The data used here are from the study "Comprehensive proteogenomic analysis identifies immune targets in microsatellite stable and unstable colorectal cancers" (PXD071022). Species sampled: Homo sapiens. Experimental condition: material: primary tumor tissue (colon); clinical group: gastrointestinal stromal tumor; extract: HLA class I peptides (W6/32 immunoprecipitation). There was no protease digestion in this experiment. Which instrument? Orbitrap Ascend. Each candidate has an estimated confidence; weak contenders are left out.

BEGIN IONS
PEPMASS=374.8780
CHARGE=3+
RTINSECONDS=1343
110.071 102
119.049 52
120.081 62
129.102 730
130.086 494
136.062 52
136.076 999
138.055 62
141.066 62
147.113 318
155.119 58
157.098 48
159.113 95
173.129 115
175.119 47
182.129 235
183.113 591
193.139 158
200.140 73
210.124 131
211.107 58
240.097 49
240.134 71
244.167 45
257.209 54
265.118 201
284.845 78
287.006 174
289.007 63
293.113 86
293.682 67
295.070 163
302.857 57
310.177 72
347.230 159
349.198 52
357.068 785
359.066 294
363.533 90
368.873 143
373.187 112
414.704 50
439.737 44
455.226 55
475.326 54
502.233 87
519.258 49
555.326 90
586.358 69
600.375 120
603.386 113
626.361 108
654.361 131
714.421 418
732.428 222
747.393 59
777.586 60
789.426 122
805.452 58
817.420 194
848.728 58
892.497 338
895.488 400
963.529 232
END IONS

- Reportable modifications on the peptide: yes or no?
  No reportable modification.

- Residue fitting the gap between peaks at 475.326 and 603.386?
  The residue matching the gap of 128.060 is glutamine (Q), residue mass 128.059.

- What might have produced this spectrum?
  QVYEQKSLK
Posterior probability: 0.99

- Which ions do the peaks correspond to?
  129.102 -> y1-H2O+, 130.086 -> y1-NH3+, 136.076 -> immonium Y, 147.113 -> y1+, 200.140 -> a2+, 210.124 -> b2-H2O+, 211.107 -> b2-NH3+, 293.682 -> y5-NH3++, 347.230 -> y3+, 368.873 -> prec-H2O+++, 373.187 -> b3-H2O+, 439.737 -> y7-NH3++, 475.326 -> y4+, 502.233 -> b4-H2O+, 586.358 -> y5-NH3+, 603.386 -> y5+, 714.421 -> y6-H2O+, 732.428 -> y6+, 895.488 -> y7+

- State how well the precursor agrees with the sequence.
  The m/z should be 374.8766 in theory, so the error is +3.6 ppm.

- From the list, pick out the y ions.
  y1, y3, y4, y5, y6 and y7.